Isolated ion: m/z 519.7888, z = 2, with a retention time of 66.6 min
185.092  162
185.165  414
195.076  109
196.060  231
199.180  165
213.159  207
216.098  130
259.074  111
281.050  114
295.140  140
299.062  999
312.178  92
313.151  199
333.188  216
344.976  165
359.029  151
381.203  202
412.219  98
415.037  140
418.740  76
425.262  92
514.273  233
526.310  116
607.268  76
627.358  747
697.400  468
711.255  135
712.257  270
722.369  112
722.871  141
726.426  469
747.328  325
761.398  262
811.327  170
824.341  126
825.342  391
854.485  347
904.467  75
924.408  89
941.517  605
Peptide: PSQVTTIHR - confident, 99%
Modifications: none; Chemical formula: C44H75N15O14; Explained intensity: 34%; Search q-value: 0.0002; Protein's organism: Chlorobaculum tepidum; Measured neutral mass: 1037.563 Da; Peptide ends: one end was not made by the enzyme; Order taken from the database: H8-R9
Peak assignments: b(2) = 185.092 | b(3)-H2O = 295.140 | y(2) = 312.178 | b(3) = 313.151 | b(4) = 412.219 | y(7)-H2O^2 = 418.740 | y(3) = 425.262 | y(4) = 526.310 | y(5) = 627.358 | y(6) = 726.426 | y(7) = 854.485 | y(8) = 941.517

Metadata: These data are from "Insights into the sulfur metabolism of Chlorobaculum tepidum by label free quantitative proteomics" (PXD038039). The sample was taken from Chlorobaculum tepidum TLS. Experimental condition: material: whole cell lysate; time: 40 hours post incubation. Digestion protease: trypsin. Fragmentation | HCD.